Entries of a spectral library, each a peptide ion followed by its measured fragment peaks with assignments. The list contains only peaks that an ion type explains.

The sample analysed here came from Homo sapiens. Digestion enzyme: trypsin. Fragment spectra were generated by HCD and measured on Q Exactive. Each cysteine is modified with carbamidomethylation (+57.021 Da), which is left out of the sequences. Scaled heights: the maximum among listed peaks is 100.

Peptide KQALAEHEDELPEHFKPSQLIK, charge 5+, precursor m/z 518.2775
227.102 22 internal-PE
239.150 19 b2-H2O
240.134 30 b2-NH3
245.077 23 internal-ED
260.198 26 y2
267.108 34 internal-EH
285.135 20 internal-HF
311.173 16 b3-NH3
313.150 19 internal-PSQ
343.217 19 y6++
364.163 25 internal-PEH
366.555 23 y9+++
426.236 18 internal-PSQL
441.921 27 y11+++
442.253 44 y11+++ 13C
503.233 34 b9-NH3++
511.751 46 b9++
514.873 34 prec-NH3^5
515.074 75 prec-NH3^5 13C
515.274 49 prec-NH3^5 13C2
515.471 30 prec-NH3^5 13C3
543.264 16 b14+++
549.330 60 y9++
567.759 63 b10-NH3++
576.271 95 b10++
613.848 17 y10++
614.353 24 y10++ 13C
632.811 48 b11++
641.363 25 b6
649.675 30 y16+++
662.377 100 y11++
685.425 97 y6
716.365 30 y18+++
716.698 53 y18+++ 13C
813.522 32 y7
960.591 31 y8
Confidence: 99%

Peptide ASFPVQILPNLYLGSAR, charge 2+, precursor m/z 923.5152
136.076 8 imm. Y
169.134 17 internal-PV-CO
175.118 5 y1
197.129 15 internal-PV
214.155 8 internal-QI-CO
228.135 3 internal-VQ
242.150 5 internal-QI
245.128 2 internal-FP
288.135 7 b3-H2O
325.187 41 internal-PVQ
355.236 2 internal-QIL
390.209 6 y4
403.201 5 b4
438.271 17 internal-PVQI
502.275 2 b5
503.294 5 y5
551.359 8 internal-PVQIL
612.312 3 b6-H2O
663.884 5 y12-H2O++
666.360 6 y6
725.398 2 b7-H2O
770.946 4 y14++
844.479 2 y15++
893.471 5 y8
973.515 4 y9-NH3
990.538 100 y9
1103.624 55 y10
1216.710 27 y11
1327.734 4 y12-NH3
1344.760 18 y12
1443.832 6 y13
1540.879 8 y14
Confidence: 99%